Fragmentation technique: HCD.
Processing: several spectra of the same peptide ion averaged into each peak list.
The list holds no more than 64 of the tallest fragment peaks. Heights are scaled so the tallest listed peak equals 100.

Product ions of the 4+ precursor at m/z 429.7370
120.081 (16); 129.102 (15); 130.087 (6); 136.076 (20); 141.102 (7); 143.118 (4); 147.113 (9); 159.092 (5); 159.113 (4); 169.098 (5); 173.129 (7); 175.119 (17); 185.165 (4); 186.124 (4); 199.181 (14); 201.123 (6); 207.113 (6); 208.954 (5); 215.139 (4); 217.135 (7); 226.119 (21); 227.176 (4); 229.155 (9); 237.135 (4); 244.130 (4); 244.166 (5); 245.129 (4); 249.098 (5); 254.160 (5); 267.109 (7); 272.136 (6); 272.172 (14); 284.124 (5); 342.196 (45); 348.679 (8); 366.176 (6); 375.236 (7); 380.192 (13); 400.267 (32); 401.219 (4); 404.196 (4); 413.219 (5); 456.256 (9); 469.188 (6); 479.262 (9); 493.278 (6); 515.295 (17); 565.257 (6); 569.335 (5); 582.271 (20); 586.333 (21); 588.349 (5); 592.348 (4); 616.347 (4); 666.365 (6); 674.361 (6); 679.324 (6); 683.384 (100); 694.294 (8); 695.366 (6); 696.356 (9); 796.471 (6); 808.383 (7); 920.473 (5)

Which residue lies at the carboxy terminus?
The residue is arginine (R).

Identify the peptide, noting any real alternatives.
ILEHVCPQIPADKPR
Estimated probability: 99%

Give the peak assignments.
141.102 [int. PA-CO]; 169.098 [int. PA]; 175.119 [y1]; 199.181 [a2]; 226.119 [int. PQ]; 227.176 [b2]; 237.135 [int. HV]; 244.130 [int. DK]; 249.098 [int. EH-H2O]; 254.160 [y2-H2O]; 267.109 [int. EH]; 272.172 [y2]; 284.124 [int. PAD]; 342.196 [y6²⁺]; 366.176 [int. EHV]; 380.192 [int. LEH]; 400.267 [y3]; 469.188 [int. EHVC]; 479.262 [int. LEHV]; 493.278 [b4]; 515.295 [y4]; 586.333 [y5]; 592.348 [b5]; 666.365 [y6-NH3]; 683.384 [y6]; 796.471 [y7]; 920.473 [b8]

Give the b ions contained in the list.
b2, b4, b5 and b8.

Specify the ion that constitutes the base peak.
The ion observed at m/z 683.384 is y6. It represents the last 6 residues (PADKPR), charge 1+.

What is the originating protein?
Queuine tRNA-ribosyltransferase (tgt, P0A847), residues 227 to 241.

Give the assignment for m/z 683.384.
m/z 683.384: y6, the last 6 residues (PADKPR), charge 1+.